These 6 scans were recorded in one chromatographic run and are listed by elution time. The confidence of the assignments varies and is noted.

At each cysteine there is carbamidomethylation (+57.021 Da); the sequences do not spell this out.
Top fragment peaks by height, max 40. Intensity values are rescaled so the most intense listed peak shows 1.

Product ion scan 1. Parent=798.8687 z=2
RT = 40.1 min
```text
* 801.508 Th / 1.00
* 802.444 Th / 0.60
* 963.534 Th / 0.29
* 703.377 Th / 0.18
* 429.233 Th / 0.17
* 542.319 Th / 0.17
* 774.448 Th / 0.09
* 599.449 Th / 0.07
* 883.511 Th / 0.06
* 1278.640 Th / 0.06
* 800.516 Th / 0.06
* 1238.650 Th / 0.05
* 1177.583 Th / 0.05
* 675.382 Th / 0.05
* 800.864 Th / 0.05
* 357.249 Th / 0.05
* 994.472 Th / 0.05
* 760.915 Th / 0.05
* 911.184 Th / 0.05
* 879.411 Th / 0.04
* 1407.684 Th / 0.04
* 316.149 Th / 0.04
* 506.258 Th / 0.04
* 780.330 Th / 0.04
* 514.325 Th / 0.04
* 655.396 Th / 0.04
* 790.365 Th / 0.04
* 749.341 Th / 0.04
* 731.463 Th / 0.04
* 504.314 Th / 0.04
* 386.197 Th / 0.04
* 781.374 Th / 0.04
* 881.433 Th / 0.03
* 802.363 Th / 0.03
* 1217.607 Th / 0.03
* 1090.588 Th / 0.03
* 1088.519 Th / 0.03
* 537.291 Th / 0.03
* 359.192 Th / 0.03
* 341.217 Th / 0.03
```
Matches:
1. [+42.0106]-M[+15.9949]ETESDDATITVVK (fairly confident, 90%)
Formula: C65H109N15O29S
Labelled peaks:
1278.640	y12
1177.583	y11
1407.684	y13
790.365	p-NH3++
731.463	y7

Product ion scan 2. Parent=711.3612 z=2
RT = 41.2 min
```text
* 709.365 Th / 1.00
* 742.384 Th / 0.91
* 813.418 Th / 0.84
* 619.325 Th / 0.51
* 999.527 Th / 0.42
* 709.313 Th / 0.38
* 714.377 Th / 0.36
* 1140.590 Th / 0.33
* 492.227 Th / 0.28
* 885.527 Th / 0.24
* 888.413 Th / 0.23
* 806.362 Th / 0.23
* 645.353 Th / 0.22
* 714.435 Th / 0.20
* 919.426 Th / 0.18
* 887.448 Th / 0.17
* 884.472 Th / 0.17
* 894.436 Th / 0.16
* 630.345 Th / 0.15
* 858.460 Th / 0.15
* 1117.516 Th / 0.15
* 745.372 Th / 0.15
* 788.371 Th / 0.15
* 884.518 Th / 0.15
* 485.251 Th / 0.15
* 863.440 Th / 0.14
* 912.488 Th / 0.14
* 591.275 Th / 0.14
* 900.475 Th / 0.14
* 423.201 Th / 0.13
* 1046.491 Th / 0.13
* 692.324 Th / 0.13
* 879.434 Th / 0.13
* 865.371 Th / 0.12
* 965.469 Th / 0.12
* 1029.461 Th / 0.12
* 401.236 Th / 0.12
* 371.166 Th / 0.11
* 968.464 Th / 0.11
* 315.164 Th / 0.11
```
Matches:
1. FFQSVAPGGLAGDR (fairly confident, 90%)
Formula: C64H96N18O19
Labelled peaks:
742.384	y8
813.418	y9
999.527	y11
492.227	b4-H2O
912.488	y10
423.201	b3
315.164	internal QSV

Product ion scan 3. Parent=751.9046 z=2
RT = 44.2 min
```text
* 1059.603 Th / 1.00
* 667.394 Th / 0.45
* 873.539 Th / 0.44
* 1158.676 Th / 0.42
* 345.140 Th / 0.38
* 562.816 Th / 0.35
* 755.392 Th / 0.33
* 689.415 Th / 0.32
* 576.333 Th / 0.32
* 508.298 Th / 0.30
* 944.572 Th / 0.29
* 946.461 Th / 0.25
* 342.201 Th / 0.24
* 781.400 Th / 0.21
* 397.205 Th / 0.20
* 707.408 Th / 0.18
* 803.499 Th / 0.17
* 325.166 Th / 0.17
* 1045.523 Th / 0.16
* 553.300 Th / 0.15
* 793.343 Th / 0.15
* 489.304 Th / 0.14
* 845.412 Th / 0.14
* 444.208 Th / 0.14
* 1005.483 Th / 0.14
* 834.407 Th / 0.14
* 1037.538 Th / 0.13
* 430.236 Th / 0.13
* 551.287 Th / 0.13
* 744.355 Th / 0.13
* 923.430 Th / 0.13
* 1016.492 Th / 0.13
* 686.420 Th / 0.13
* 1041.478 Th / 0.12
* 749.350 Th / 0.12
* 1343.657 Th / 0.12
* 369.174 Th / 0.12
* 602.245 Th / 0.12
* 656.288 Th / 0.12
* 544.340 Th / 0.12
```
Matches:
1. SEQVDAALLSTQLK (confident, 99%)
Formula: C64H111N17O24
Labelled peaks:
1059.603	y10
873.539	y8
1158.676	y11
345.140	b3
689.415	y6
576.333	y5
944.572	y9
489.304	y4
444.208	b4
Probably mixed in: DLLIVTTGSQAEPR (2+, m/z 750.40): b3 342.201, y8 845.412, y9 946.461, y10 1045.523

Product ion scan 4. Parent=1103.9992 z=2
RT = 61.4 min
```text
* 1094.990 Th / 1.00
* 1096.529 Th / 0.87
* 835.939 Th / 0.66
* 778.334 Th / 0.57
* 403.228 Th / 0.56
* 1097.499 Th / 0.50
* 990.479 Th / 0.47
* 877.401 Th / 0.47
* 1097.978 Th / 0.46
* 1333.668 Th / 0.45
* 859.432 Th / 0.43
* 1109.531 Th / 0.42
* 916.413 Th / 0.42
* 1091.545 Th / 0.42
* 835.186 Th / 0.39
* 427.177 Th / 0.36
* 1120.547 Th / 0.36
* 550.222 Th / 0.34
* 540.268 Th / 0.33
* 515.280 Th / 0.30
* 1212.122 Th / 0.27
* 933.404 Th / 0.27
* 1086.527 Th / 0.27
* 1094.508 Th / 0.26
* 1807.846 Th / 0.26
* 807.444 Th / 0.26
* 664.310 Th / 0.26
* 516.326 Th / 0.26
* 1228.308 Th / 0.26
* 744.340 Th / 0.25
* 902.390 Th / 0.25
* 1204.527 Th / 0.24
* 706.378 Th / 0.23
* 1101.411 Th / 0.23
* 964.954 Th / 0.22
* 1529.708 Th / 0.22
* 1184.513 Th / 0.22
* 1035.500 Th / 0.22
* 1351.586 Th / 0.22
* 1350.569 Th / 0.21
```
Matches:
1. [+42.0106]-SDISIDALGQTMGDFSNHEK (tentative, 60%)
2. another sequence or form (tentative, 40%)
Labelled peaks:
1094.990	p-H2O++
916.413	y17-H2O++
427.177	b4-H2O
540.268	b5-H2O
933.404	y8
744.340	b7
1350.569	y12

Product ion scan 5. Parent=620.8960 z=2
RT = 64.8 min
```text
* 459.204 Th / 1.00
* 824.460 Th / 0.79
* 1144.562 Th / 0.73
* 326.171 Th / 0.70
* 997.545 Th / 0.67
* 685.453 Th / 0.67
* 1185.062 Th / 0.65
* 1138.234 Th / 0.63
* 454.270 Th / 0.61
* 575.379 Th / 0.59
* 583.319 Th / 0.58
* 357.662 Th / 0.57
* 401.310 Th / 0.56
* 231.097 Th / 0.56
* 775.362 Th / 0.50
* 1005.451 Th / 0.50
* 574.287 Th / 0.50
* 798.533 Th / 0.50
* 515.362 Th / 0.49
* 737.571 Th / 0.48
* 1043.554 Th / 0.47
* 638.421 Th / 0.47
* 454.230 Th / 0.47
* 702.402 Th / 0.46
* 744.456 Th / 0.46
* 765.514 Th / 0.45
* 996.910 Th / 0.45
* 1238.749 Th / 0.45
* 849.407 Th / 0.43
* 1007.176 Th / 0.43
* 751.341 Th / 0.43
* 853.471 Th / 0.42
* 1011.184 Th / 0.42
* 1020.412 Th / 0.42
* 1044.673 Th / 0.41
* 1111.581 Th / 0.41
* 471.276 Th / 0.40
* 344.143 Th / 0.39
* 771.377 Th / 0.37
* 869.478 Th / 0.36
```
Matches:
1. ETLVLQILALK (fairly confident, 90%)
Formula: C58H105N13O16
Labelled peaks:
326.171	b3-H2O
685.453	y6
231.097	b2
798.533	y7

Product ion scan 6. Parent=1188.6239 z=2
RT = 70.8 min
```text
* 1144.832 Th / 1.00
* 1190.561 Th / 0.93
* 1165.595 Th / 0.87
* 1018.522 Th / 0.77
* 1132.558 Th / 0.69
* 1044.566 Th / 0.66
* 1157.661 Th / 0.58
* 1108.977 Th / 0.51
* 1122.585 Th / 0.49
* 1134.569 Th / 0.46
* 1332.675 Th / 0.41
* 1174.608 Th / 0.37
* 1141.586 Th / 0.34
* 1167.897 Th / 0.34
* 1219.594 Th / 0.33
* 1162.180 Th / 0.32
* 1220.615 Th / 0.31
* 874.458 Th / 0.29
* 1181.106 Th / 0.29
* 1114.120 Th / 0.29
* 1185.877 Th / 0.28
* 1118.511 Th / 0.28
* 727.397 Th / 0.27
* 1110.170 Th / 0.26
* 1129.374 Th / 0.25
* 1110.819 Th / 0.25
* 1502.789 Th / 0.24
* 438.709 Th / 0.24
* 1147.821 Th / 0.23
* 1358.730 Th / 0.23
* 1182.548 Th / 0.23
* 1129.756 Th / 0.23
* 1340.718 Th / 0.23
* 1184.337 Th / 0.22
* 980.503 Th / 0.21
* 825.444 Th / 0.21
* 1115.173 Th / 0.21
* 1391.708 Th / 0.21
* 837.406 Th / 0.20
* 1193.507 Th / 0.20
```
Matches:
1. NAISVIEFGIISNPNMDTIISK (fairly confident, 90%)
Formula: C105H174N26O34S
Labelled peaks:
1018.522	y9
1132.558	y10
1044.566	b10
1157.661	b11
1122.585	y21-H2O++
1332.675	y12
1219.594	y11
874.458	b8
727.397	b7
1502.789	y14
1358.730	b13
1340.718	b13-H2O
825.444	y15++

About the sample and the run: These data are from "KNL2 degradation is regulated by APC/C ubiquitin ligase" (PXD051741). The sample was sourced from Arabidopsis thaliana. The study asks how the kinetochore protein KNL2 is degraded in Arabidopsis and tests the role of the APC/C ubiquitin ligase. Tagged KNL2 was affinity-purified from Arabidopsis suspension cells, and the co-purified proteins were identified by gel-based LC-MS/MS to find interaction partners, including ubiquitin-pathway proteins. GS-tagged KNL2 was affinity-purified on IgG magnetic beads from PSB-D cell extracts, separated by SDS-PAGE, and the gel lanes were sliced and digested in-gel with trypsin. Peptides were run on a C18 nanoLC coupled to a maXis plus UHR-QTOF with DDA and CID. Conditions of this sample: extract: IgG bead affinity purification, in-gel tryptic digest. Proteins were digested with trypsin. Tandem mass spectra were obtained on maXis.